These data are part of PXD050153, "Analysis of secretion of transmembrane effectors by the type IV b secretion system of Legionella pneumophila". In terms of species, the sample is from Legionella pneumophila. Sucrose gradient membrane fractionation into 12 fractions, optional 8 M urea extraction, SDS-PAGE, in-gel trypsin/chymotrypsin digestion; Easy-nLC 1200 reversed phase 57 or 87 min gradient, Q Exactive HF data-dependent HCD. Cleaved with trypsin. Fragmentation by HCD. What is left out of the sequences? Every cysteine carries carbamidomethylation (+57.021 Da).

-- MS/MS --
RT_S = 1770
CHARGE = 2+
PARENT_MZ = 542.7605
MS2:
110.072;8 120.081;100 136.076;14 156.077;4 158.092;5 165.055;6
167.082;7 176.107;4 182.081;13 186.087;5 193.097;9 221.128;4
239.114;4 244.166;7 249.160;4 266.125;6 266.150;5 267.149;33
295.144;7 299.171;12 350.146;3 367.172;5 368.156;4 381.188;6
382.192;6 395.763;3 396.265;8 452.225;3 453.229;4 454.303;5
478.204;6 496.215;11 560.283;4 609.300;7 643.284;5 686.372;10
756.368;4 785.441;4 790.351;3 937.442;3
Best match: FFETHQLY
How sure: leaning, 75%
Alternative assignments: something else (doubtful, 25%)
Precursor neutral mass: 1083.506 Da
Peak assignments: 182.08: y1 | 560.28: y4 | 937.44: y7 | 295.14: b2 | 790.35: b6 | 452.23: b7++ | 267.15: a2 | 239.11: int(TH) | 266.13: int(HQ) | 350.15: int(ETH-H2O) | 367.17: int(THQ) | 368.16: int(ETH) | 496.22: int(ETHQ) | 110.07: H immonium | 120.08: F immonium | 136.08: Y immonium